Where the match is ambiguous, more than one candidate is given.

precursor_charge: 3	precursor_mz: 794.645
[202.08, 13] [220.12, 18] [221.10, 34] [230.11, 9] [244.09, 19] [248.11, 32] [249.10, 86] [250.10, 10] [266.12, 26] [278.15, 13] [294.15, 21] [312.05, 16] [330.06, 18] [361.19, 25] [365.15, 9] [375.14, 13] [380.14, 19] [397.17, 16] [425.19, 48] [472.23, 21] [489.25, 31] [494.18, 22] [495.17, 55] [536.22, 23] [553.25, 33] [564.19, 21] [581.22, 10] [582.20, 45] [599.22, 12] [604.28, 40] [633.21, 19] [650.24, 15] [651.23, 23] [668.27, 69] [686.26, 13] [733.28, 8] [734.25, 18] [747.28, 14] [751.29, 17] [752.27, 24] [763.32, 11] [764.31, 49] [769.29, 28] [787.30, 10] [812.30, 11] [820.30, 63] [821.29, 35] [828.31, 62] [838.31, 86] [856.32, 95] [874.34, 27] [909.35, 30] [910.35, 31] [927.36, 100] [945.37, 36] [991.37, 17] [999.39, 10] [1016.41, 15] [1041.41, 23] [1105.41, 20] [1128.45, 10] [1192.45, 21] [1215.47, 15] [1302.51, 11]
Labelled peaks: 294.15: y2 | 425.19: y3 | 553.25: y4 | 668.27: y5 | 828.31: y6 | 991.37: y7 | 1105.41: y8 | 1192.45: y9 | 266.12: b2 | 397.17: b3 | 599.22: b5 | 686.26: b6 | 787.30: b7 | 874.34: b8 | 945.37: b9 | 1016.41: b10 | 361.19: y3-CH4SO | 489.25: y4-CH4SO | 536.22: y4-NH3 | 604.28: y5-CH4SO | 764.31: y6-CH4SO | 1041.41: y8-CH4SO | 1128.45: y9-CH4SO | 1302.51: y11-CH4SO | 248.11: b2-H2O | 249.10: b2-NH3 | 380.14: b3-NH3 | 494.18: b4-H2O | 495.17: b4-NH3 | 581.22: b5-H2O | 582.20: b5-NH3 | 769.29: b7-H2O | 856.32: b8-H2O | 927.36: b9-H2O | 999.39: b10-NH3 | 202.08: SN internal | 230.11: SAA internal | 244.09: N(deam)Q internal | 365.15: SNY internal | 375.14: N(deam)QM internal
Possible sequences: {"QHMDSSTSAASSSNYC(cam)N(deam)QMM(ox)K": 0.65, "QHMDSSTSAASSSNYC(cam)N(deam)QM(ox)MK": 0.35}
Too few site-determining ions to place the modification firmly.
Protein match: Ribonuclease pancreatic (RNASE1, P61823); Measured neutral mass: 2380.913 Da

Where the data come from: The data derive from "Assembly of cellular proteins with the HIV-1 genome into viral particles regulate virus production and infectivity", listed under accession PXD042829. The sample was obtained from Homo sapiens. Sample details: strain: SupT1; material: virion RNA interactome capture eluate (oligo(dT) capture of purified viral particles). Digest: trypsin. Instrument = Q Exactive. Peaks come from MaxQuant's processed lists, in which most multiply charged fragments are given as 1+.